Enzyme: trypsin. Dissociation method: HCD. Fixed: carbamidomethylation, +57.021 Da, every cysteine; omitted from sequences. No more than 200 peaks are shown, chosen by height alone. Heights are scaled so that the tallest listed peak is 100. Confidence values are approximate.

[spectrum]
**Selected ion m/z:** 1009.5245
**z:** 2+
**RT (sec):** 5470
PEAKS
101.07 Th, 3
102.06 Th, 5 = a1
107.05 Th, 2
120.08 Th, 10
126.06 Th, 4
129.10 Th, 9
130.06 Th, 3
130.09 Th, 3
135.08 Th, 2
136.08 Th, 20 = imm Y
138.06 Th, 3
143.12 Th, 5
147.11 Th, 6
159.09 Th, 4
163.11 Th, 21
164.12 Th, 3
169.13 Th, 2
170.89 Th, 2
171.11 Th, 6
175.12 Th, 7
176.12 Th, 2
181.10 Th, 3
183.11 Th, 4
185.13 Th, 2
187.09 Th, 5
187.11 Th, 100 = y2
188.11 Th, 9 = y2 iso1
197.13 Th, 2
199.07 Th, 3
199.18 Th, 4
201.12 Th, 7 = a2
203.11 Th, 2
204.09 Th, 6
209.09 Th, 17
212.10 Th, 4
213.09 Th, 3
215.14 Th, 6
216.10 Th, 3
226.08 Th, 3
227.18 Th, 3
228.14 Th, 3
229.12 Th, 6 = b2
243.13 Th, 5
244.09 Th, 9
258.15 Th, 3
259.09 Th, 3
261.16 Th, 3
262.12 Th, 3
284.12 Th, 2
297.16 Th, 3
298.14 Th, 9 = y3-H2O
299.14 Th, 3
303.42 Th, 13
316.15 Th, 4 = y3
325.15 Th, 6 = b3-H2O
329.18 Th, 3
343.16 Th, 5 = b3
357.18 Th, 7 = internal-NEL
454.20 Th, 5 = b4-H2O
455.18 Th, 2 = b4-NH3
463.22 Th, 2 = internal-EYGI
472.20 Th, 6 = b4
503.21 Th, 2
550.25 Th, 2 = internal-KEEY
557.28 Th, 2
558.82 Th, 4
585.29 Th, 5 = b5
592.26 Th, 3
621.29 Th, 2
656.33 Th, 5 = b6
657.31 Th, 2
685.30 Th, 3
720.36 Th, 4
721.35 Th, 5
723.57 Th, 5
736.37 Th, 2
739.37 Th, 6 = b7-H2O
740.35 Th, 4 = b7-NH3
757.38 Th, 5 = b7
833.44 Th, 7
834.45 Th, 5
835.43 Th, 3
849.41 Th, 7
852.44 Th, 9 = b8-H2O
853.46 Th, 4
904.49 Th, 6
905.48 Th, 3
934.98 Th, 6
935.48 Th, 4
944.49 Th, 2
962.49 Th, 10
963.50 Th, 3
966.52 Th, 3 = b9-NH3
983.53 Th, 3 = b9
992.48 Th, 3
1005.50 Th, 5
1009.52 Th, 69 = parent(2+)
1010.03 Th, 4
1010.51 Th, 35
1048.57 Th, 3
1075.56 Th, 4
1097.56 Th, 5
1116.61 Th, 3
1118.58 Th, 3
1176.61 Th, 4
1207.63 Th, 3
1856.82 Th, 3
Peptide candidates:
1. EVNELATILKEEYGIEPA - 0.99
Mods: none | Molecular formula: C90H144N20O32 | Precursor mass error: +4.4 ppm | Matched intensity: 44% | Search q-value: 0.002 | Measured neutral mass: 2017.034 Da | Cleavage: one end was not made by the enzyme